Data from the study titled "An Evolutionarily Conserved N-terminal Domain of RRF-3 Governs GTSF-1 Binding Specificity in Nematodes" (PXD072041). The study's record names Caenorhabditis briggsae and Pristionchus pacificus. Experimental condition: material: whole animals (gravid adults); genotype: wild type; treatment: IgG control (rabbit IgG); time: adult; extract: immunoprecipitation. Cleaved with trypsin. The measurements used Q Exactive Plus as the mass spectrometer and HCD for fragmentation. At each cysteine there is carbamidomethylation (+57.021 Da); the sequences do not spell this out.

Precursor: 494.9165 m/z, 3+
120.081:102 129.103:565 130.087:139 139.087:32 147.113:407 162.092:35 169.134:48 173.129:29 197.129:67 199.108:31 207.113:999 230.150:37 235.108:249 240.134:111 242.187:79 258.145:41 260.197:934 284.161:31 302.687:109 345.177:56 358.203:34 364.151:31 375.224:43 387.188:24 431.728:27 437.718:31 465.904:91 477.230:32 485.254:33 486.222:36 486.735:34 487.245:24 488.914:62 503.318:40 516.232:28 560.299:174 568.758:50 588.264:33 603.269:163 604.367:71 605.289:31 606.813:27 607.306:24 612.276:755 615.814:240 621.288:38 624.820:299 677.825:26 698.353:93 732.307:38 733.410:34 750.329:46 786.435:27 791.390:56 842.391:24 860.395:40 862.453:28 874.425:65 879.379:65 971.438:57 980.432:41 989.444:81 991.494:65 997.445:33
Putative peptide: SFEKEEETKDIK (99%)
Modifications: none
Monoisotopic mass: 1481.7250 Da
Error: +1.8 ppm
Bond coverage: 11 of 11
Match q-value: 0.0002
Neutral mass: 1481.728 Da
Ion assignments:
| m/z | ion |
|---|---|
| 147.113 | y1 |
| 260.197 | y2 |
| 375.224 | y3 |
| 503.318 | y4 |
| 604.367 | y5 |
| 302.687 | y5^2 |
| 733.410 | y6 |
| 862.453 | y7 |
| 431.728 | y7^2 |
| 991.494 | y8 |
| 560.299 | y9^2 |
| 624.820 | y10^2 |
| 698.353 | y11^2 |
| 465.904 | y11^3 |
| 235.108 | b2 |
| 364.151 | b3 |
| 621.288 | b5 |
| 750.329 | b6 |
| 879.379 | b7 |
| 612.276 | b10^2 |
| 129.103 | y1-H2O |
| 130.087 | y1-NH3 |
| 242.187 | y2-H2O |
| 487.245 | y8-H2O^2 |
| 615.814 | y10-H2O^2 |
| 207.113 | a2 |
| 488.914 | precursor-H2O^3 |
| 230.150 | int TK |
| 240.134 | int EK-H2O |
| 258.145 | int EK |
| 345.177 | int TKD |
| 387.188 | int EKE |
| 516.232 | int EKEE |
| 120.081 | imm. F |